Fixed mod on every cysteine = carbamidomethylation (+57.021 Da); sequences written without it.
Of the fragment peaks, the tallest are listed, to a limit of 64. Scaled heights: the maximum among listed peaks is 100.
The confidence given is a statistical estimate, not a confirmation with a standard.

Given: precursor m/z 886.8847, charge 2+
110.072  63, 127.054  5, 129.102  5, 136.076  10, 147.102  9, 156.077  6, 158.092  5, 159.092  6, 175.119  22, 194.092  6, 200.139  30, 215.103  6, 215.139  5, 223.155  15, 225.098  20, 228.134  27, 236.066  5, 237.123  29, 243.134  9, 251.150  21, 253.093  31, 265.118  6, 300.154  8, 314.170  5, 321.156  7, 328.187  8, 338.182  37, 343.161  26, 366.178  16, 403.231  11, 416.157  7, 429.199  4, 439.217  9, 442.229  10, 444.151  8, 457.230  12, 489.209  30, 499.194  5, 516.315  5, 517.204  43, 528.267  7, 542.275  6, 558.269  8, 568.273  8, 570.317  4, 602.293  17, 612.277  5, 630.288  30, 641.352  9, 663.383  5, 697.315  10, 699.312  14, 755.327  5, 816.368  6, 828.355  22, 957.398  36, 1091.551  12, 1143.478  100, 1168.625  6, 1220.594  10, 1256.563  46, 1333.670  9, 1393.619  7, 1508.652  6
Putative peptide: TYDHLWEEMTEYR (99%)
Modifications: none
Theoretical neutral mass: 1771.7512 Da
Precursor error: +2.1 ppm
Bonds covered: 10 of 12
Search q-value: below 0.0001
Order not fixed by the main ion series: T1-Y2, T10-E11
Peak labels:
110.072  63 (Imm-H), 127.054  5 (?), 129.102  5 (?), 136.076  10 (Imm-Y), 147.102  9 (?), 156.077  6 (?), 158.092  5 (y(1)-NH3+), 159.092  6 (Imm-W), 175.119  22 (y(1)+), 194.092  6 (?), 200.139  30 (?), 215.103  6 (?), 215.139  5 (?), 223.155  15 (internal HL-CO), 225.098  20 (internal DH-CO), 228.134  27 (?), 236.066  5 (?), 237.123  29 (a(2)+), 243.134  9 (?), 251.150  21 (internal HL), 253.093  31 (internal DH), 265.118  6 (b(2)+), 300.154  8 (?), 314.170  5 (?), 321.156  7 (y(2)-NH3+), 328.187  8 (?), 338.182  37 (y(2)+), 343.161  26 (?), 366.178  16 (internal DHL), 403.231  11 (?), 416.157  7 (internal YDH), 429.199  4 (?), 439.217  9 (?), 442.229  10 (?), 444.151  8 (?), 457.230  12 (?), 489.209  30 (a(4)+), 499.194  5 (b(4)-H2O+), 516.315  5 (?), 517.204  43 (b(4)+), 528.267  7 (?), 542.275  6 (?), 558.269  8 (?), 568.273  8 (y(4)+), 570.317  4 (?), 602.293  17 (a(5)+), 612.277  5 (b(5)-H2O+), 630.288  30 (b(5)+), 641.352  9 (?), 663.383  5 (?), 697.315  10 (y(10)++), 699.312  14 (y(5)+), 755.327  5 (?), 816.368  6 (b(6)+), 828.355  22 (y(6)+), 957.398  36 (y(7)+), 1091.551  12 (?), 1143.478  100 (y(8)+), 1168.625  6 (?), 1220.594  10 (?), 1256.563  46 (y(9)+), 1333.670  9 (?), 1393.619  7 (y(10)+), 1508.652  6 (y(11)+)

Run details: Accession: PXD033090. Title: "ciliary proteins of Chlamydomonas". Sampled organism(s): Chlamydomonas reinhardtii. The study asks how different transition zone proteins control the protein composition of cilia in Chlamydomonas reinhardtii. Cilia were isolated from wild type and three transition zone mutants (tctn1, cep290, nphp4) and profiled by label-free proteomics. Experimental condition: strain: 21gr (CC-1690, mt+); genotype: wild type; material: cilia. The enzyme used for digestion was trypsin. Note that the data were acquired on Q Exactive HF with HCD fragmentation.